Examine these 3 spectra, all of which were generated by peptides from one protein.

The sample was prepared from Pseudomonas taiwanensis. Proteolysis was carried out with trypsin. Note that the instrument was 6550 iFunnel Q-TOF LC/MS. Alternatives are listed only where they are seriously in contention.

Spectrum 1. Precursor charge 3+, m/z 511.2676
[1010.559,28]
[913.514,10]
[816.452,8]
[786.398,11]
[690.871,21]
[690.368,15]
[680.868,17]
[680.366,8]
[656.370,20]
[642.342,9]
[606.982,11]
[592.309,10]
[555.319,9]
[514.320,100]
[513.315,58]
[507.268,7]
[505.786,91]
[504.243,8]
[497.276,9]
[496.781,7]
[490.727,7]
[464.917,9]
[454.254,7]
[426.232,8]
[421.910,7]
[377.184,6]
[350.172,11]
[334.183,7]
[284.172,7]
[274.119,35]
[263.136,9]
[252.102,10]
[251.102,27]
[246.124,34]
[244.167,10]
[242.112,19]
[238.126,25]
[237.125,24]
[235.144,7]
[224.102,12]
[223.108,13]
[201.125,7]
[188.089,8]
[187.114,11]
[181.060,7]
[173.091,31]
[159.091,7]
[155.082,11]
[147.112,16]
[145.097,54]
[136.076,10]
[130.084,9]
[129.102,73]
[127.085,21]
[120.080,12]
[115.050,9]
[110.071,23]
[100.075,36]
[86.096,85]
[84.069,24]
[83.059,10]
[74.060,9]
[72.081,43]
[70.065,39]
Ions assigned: 505.786 -> y10++, 86.096 -> imm L/I, 129.102 -> y1-H2O, 145.097 -> a2, 72.081 -> imm V, 70.065 -> imm P, 173.091 -> b2, 1010.559 -> y10, 251.102 -> internal-SY, 110.071 -> imm H, 656.370 -> y6, 242.112 -> b3-H2O, 147.112 -> y1, 223.108 -> internal-SY-CO, 155.082 -> b2-H2O, 350.172 -> internal-SYV, 913.514 -> y9, 136.076 -> imm Y, 497.276 -> y10-NH3++, 74.060 -> y1++, 555.319 -> y11++, 680.366 -> y13++, 504.243 -> b5-H2O, 426.232 -> internal-PGSIA, 284.172 -> y2, 496.781 -> y10-H2O++, 201.125 -> internal-SI
Proposed peptides: {"ATSYVPGSIASITHK": "probable"}

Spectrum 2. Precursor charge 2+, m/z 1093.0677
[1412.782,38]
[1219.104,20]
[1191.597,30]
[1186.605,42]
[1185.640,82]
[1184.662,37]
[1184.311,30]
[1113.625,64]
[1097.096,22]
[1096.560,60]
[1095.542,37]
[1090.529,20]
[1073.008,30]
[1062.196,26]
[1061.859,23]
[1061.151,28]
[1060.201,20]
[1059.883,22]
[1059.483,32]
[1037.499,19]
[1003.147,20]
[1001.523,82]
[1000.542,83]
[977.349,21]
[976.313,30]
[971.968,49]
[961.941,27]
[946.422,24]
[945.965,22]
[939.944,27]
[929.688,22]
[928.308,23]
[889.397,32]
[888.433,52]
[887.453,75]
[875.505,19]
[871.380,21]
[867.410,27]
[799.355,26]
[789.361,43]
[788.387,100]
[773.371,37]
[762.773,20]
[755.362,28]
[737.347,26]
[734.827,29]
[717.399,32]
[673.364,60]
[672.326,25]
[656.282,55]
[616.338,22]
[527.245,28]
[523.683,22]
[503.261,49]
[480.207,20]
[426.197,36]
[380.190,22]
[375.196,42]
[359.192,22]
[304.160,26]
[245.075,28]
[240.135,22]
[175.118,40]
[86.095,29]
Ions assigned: 788.387 -> y7, 1000.542 -> y9, 887.453 -> y8, 1113.625 -> y10, 673.364 -> y6, 656.282 -> b7-H2O, 503.261 -> y4, 375.196 -> y3, 175.118 -> y1, 1412.782 -> y13, 773.371 -> b8, 1184.662 -> y11, 86.095 -> imm L/I, 527.245 -> b6-H2O, 755.362 -> b8-H2O, 304.160 -> y2, 616.338 -> y5, 240.135 -> b3-H2O, 359.192 -> b4
Proposed peptides: {"VGTTGEEVDLALLVDGLQAER": "confident"}

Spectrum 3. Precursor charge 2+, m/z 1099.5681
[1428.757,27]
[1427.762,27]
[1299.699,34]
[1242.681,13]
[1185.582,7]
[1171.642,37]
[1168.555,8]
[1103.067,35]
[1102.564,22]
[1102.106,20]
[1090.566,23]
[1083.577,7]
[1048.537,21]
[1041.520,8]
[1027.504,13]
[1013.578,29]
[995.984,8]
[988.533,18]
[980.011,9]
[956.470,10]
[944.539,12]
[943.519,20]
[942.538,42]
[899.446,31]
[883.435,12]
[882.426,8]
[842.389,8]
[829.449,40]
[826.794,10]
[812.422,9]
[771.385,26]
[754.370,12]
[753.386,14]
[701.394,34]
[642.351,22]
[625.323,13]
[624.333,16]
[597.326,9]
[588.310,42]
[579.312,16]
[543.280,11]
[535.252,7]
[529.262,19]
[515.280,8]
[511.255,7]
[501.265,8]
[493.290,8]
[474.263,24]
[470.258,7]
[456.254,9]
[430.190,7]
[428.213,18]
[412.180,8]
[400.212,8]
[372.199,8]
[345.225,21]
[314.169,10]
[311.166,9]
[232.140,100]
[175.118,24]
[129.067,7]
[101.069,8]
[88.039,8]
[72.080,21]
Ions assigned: 232.140 -> y2, 588.310 -> y5, 942.538 -> y8, 829.449 -> y7, 1171.642 -> y11, 1299.699 -> y13, 701.394 -> y6, 899.446 -> b8, 1013.578 -> y9, 1427.762 -> y14, 1428.757 -> y14 isotope, 771.385 -> b7, 175.118 -> y1, 474.263 -> y4, 1090.566 -> prec-H2O++, 642.351 -> b6, 345.225 -> y3, 72.080 -> imm V, 529.262 -> b5, 428.213 -> b4, 624.333 -> b6-H2O, 753.386 -> b7-H2O, 1242.681 -> y12, 625.323 -> b6-NH3, 1027.504 -> b10, 754.370 -> b7-NH3, 314.169 -> b3, 956.470 -> b9, 812.422 -> y7-NH3, 456.254 -> y4-H2O, 1041.520 -> y20-NH3++, 501.265 -> a5, 88.039 -> imm D, 1168.555 -> b12-NH3, 882.426 -> b8-NH3, 129.067 -> internal-GA, 1083.577 -> y10-NH3, 1185.582 -> b12, 430.190 -> internal-DVNT, 511.255 -> b5-H2O, 470.258 -> internal-LNEI
Proposed peptides: {"VDVNTLEQGAASALQLNEIGR": "confident"}

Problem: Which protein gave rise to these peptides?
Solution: Sulfate adenylyltransferase subunit 1 (cysN, A0ABR6VB78).

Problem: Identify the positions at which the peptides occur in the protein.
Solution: VGTTGEEVDLALLVDGLQAER (66-86), ATSYVPGSIASITHK (358-372), VDVNTLEQGAASALQLNEIGR (373-393).

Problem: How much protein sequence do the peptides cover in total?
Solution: 57 of its 633 residues (9%).